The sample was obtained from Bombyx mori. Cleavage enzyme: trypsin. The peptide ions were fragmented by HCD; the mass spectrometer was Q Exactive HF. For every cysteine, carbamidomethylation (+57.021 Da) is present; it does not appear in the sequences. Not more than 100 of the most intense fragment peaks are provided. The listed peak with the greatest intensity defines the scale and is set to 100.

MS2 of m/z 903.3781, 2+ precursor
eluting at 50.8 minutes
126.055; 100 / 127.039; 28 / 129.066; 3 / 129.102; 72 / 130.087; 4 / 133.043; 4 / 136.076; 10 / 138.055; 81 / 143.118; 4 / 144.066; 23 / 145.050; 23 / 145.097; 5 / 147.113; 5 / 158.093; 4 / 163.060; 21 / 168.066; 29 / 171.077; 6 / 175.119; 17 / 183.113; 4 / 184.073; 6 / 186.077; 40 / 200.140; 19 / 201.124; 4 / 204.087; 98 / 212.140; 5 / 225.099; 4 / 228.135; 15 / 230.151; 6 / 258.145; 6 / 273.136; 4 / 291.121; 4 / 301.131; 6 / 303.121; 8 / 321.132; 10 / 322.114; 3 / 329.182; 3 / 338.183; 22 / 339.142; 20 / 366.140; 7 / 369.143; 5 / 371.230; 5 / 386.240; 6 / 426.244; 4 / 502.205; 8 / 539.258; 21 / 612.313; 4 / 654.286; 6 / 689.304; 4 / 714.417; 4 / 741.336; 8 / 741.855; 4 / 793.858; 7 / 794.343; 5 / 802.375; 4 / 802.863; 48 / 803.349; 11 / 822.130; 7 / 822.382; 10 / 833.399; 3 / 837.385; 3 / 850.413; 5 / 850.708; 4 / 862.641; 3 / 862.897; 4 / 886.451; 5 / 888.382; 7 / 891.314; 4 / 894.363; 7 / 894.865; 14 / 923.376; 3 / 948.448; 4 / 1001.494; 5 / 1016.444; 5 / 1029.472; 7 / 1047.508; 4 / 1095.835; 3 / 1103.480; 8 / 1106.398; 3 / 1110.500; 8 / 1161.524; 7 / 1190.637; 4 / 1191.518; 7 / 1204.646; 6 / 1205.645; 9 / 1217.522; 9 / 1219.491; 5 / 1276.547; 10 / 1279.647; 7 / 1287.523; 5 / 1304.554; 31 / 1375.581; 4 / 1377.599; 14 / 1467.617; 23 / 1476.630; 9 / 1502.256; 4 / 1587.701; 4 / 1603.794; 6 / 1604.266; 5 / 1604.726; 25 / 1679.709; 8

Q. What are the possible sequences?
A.
1. NSHYSNSQFSN[Deamidated]SNYR [secure]

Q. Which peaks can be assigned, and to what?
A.
ion	m/z
y11	1304.554
y12	1467.617
y2	338.183
y4	539.258
b3	339.142
y1	175.119
precursor-NH3++	894.865
imm Y	136.076
b3-H2O	321.132
y10	1217.522
y9	1103.480
b4	502.205
y7	888.382
y5	654.286
b2-H2O	184.073
y8	1016.444
y11-NH3	1287.523
y1-NH3	158.093
b3-NH3	322.114

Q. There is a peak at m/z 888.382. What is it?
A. Identity of m/z 888.382: y7 - the last 7 residues (FSNSNYR), charge 1+.

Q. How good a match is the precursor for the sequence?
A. The m/z should be 903.3773 in theory, so the error is +0.9 ppm.